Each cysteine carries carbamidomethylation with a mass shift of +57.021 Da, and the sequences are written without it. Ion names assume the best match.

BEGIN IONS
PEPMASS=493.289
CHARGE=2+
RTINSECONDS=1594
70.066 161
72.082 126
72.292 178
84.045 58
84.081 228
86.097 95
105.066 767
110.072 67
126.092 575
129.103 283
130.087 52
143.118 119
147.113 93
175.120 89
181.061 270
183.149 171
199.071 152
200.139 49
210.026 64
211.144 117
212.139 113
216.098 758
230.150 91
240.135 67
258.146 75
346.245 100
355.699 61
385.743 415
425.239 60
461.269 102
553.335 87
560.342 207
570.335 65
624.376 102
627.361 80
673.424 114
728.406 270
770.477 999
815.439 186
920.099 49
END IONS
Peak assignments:
70.066  P immonium
72.082  V immonium
84.045  Q-NH3 immonium
84.081  K-NH3 immonium
86.097  L/I immonium
129.103  y_1-H2O
130.087  y_1-NH3
147.113  y_1
183.149  internal-PL-CO
199.071  b_2-NH3
200.139  y_2-H2O
211.144  internal-PL
216.098  b_2
346.245  y_3
385.743  y_7 2+
425.239  internal-PLVD
461.269  y_4
553.335  internal-PLVDK
560.342  y_5
624.376  internal-PLVDKA
673.424  y_6
770.477  y_7
Suggested sequence: SQPLVDKAK (very high)
Modified residues: none
Molecular formula: C43H76N12O14
Monoisotopic mass: 984.5604 Da
Explained intensity: 59%
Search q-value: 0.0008
Observed mass: 984.563 Da
Stretches of unproven order: S1-Q2, K7-A8

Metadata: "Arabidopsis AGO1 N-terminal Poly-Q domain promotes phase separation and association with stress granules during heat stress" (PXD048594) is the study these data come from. The sample was prepared from Arabidopsis thaliana. The sample: material: seedlings, GFP immunoprecipitate. Cleavage enzyme: trypsin. The mass spectrometer used for acquisition was Q Exactive Plus.